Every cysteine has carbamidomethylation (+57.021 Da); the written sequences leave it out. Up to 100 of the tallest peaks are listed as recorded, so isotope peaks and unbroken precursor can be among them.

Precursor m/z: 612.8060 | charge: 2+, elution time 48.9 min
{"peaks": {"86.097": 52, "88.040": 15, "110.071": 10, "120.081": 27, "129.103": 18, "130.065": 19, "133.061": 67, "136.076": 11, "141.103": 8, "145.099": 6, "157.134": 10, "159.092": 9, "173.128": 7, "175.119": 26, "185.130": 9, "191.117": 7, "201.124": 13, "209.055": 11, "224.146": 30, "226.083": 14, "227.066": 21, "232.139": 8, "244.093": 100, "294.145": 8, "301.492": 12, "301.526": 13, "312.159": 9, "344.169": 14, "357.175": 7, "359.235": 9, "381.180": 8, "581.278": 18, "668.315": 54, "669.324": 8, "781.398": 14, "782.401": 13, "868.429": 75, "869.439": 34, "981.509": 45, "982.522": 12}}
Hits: {"DQLSISGYWR": "near certain, 99%"}
Modifications: none | Explained intensity: 65% | Bond coverage: 6 of 9 | Residues the ladder does not order: D1-Q2, G7-W9
Assignments: L/I immonium (86.10) | a1 (88.04) | Y immonium (136.08) | W immonium (159.09) | internal LS-28 (173.13) | y1 (175.12) | internal LS (201.12) | b2-18 (226.08) | b2-17 (227.07) | b2 (244.09) | y2-17 (344.17) | b3 (357.18) | y4 (581.28) | y5 (668.32) | y5 isotope (669.32) | y6 (781.40) | y6 isotope (782.40) | y7 (868.43) | y7 isotope (869.44) | y8 (981.51)

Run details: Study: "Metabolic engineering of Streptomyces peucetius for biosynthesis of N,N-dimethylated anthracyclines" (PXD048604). Species of origin: Streptomyces peucetius subsp. caesius. The sample was digested using trypsin. Measured on Q Exactive HF (HCD).